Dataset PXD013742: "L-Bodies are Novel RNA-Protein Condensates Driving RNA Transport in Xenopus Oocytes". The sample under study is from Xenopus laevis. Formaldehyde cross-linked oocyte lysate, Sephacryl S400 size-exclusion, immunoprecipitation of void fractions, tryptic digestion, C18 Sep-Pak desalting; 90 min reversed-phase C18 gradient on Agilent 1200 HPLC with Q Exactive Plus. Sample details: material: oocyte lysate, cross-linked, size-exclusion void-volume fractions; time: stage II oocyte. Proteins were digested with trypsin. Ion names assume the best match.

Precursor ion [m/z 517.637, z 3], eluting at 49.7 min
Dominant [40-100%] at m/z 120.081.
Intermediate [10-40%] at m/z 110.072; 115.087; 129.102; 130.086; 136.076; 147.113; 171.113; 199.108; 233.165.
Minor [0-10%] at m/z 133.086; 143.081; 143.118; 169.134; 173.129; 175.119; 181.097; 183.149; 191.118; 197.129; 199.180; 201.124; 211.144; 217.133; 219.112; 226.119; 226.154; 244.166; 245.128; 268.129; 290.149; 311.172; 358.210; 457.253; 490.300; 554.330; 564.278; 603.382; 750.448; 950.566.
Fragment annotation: 115.087 -> a2; 120.081 -> imm(F); 129.102 -> y1-H2O; 130.086 -> y1-NH3; 143.081 -> b2; 147.113 -> y1; 171.113 -> internal-PT-CO; 173.129 -> internal-SI-CO; 181.097 -> internal-PT-H2O; 183.149 -> internal-LP-CO; 191.118 -> internal-AF-CO; 199.108 -> internal-PT; 201.124 -> internal-SI; 211.144 -> internal-LP; 219.112 -> internal-AF; 290.149 -> b3; 358.210 -> internal-FLP; 490.300 -> y4; 603.382 -> y5; 750.448 -> y6; 950.566 -> y8
Proposed sequence: AAFLPTSIFLTNKK
Est. probability: 0.50
Close rivals: AAFLPTSLFLTNKK (prob. 0.50)
I/L variants: identical fragment masses.
Neutral mass: 1549.889 Da